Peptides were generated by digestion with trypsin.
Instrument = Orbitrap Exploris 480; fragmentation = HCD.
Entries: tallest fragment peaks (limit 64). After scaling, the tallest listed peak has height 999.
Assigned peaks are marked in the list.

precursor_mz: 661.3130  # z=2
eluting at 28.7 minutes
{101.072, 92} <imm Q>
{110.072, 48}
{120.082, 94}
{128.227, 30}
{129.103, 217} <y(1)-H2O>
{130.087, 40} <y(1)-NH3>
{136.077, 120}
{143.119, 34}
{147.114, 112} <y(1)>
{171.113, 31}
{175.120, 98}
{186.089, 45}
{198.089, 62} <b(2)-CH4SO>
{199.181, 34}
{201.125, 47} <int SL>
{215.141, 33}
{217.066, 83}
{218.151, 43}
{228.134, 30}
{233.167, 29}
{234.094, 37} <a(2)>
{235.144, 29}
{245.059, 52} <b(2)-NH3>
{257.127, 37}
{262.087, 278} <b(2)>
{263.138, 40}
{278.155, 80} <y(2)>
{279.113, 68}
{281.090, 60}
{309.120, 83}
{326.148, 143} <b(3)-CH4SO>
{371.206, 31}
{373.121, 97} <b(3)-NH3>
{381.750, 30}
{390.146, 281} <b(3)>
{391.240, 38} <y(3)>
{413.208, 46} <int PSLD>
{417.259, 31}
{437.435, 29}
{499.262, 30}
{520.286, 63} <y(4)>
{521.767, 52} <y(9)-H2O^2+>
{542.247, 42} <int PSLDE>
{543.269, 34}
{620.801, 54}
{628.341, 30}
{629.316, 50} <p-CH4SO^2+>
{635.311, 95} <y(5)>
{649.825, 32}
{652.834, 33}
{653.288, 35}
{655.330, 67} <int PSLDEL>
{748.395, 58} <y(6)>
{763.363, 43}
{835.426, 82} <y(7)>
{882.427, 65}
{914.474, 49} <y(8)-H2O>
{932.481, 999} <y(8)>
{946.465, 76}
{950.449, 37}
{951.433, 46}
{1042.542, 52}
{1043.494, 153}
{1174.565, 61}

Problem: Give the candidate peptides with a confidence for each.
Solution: M[Oxidation]NQPSLDELMK
Estimated probability: 99%

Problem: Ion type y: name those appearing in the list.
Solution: y1, y2, y3, y4, y5, y6, y7 and y8.